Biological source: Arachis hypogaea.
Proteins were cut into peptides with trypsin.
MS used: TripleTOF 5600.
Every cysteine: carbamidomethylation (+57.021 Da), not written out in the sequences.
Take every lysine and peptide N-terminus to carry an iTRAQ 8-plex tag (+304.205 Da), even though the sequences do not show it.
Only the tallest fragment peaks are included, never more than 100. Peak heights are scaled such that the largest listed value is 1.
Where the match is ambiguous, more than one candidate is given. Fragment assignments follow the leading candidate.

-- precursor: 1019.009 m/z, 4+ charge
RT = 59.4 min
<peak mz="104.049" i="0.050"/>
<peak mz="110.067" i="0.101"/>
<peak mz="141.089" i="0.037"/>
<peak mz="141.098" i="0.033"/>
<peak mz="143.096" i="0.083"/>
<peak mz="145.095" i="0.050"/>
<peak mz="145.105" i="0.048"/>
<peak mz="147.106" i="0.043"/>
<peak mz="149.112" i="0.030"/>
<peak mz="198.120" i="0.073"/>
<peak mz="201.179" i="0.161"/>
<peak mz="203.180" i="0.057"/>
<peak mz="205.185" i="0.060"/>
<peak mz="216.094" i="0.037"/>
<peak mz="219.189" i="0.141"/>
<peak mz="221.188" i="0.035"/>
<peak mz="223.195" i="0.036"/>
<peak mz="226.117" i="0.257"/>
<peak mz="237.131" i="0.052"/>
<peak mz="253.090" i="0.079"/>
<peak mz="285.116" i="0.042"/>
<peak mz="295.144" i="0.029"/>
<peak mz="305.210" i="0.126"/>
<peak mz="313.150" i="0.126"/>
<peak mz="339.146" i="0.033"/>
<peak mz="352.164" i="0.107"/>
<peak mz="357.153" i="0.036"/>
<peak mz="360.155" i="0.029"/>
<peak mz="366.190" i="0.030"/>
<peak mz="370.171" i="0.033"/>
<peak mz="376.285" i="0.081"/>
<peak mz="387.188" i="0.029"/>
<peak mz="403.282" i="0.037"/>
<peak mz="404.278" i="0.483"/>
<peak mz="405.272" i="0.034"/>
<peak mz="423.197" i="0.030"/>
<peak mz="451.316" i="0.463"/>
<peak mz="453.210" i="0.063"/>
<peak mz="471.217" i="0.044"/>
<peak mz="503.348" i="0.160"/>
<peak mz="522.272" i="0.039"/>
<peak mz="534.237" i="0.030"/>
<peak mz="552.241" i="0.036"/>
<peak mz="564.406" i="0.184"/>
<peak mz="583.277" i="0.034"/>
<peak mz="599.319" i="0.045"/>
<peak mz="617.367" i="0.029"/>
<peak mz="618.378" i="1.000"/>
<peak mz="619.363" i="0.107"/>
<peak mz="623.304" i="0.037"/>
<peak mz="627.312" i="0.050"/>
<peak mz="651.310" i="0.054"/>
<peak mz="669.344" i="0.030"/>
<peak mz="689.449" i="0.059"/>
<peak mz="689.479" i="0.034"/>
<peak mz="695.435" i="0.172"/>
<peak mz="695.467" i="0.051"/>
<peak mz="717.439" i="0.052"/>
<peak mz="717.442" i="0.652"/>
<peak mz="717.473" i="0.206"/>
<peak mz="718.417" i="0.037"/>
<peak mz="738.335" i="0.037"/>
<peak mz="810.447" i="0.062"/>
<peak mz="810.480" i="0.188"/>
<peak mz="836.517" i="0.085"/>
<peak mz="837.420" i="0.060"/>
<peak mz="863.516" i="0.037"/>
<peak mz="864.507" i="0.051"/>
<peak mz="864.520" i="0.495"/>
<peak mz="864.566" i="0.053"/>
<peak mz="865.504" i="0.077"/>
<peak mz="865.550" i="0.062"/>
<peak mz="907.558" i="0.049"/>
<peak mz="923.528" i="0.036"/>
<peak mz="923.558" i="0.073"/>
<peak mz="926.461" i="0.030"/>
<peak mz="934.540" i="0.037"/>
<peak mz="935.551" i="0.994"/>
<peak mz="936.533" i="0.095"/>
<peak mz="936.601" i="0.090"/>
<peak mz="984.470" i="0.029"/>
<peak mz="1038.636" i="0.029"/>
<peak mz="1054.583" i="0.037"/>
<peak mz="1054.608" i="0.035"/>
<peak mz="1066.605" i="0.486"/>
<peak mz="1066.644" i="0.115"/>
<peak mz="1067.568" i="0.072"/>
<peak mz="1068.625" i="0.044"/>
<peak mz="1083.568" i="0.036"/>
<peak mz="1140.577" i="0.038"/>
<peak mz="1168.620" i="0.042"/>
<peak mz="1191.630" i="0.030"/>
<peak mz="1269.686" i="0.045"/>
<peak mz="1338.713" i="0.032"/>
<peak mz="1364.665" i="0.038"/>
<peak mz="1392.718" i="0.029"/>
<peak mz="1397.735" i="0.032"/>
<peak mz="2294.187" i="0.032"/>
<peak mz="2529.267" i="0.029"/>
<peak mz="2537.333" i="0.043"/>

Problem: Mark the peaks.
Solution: 451.316 [y1]; 564.406 [y2]; 695.435 [y3]; 810.480 [y4]; 923.558 [y5]; 1054.583 [y6]; 1168.620 [y7]; 1269.686 [y8]; 1397.735 [y9]; 2294.187 [y17]; 2537.333 [y20]; 404.278 [b1]; 503.348 [b2]; 618.378 [b3]; 717.442 [b4]; 864.507 [b5]; 935.551 [b6]; 1066.605 [b7]; 2529.267 [b22]; 376.285 [a1]; 689.449 [a4]; 836.517 [a5]; 907.558 [a6]; 226.117 [internal PQ]; 253.090 [internal DH]; 313.150 [internal PQS]; 360.155 [internal MLD]; 370.171 [internal PQSG]; 387.188 [internal SVEA]; 423.197 [internal AVDH]; 471.217 [internal PQSGT]; 305.210 [tag ion]

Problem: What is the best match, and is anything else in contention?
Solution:
* VVDVFAMPQSGTGVSVEAVDHVFQTNMLDMLK	high, 99%

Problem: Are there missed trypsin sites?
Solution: No site was missed.

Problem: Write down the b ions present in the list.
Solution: b1, b2, b3, b4, b5, b6, b7 and b22.

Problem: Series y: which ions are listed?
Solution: y1, y2, y3, y4, y5, y6, y7, y8, y9, y17 and y20.